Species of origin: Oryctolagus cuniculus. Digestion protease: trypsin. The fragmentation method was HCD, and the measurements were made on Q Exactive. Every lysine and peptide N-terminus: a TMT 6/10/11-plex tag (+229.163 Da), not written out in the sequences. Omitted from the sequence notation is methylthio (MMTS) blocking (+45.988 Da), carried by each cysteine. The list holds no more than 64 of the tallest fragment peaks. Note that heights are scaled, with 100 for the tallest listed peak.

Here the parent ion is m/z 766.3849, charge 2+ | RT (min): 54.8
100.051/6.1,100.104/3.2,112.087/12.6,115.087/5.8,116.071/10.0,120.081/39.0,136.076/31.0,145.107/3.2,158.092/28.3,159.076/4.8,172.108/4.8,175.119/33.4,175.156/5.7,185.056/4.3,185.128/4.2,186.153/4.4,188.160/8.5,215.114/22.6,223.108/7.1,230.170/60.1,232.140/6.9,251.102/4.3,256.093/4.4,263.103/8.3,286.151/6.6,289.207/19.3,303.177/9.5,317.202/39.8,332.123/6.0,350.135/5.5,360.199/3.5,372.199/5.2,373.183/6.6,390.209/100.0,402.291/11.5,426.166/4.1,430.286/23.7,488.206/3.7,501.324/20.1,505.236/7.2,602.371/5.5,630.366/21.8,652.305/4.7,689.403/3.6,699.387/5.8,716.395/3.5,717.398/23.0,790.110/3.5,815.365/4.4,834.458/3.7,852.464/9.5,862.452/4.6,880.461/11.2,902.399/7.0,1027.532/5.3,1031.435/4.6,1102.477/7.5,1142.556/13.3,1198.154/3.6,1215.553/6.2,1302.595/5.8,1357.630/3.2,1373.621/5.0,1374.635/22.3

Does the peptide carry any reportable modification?
Nope.

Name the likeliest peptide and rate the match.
{"SLAESYFDSAGR": "99%"}

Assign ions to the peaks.
imm(R-NH3) 112.087; imm(F) 120.081; imm(Y) 136.076; y1-NH3+ 158.092; int(SA) 159.076; y1+ 175.119; int(LA) 185.128; y2-NH3+ 215.114; int(SY-CO) 223.108; whole tag 230.170; y2+ 232.140; int(SY) 251.102; int(FD) 263.103; y3-NH3+ 286.151; a1+ 289.207; y3+ 303.177; b1+ 317.202; int(FDS-H2O) 332.123; int(FDS) 350.135; y4-H2O+ 372.199; y4-NH3+ 373.183; y4+ 390.209; a2+ 402.291; int(YFD) 426.166; b2+ 430.286; y5-NH3+ 488.206; b3+ 501.324; y5+ 505.236; a4+ 602.371; b4+ 630.366; y6+ 652.305; a5+ 689.403; b5-H2O+ 699.387; b5+ 717.398; y7+ 815.365; a6+ 852.464; b6-H2O+ 862.452; b6+ 880.461; y8+ 902.399; b7+ 1027.532; y9+ 1031.435; y10+ 1102.477; b8+ 1142.556; y11+ 1215.553

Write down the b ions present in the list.
b1, b2, b3, b4, b5, b6, b7 and b8.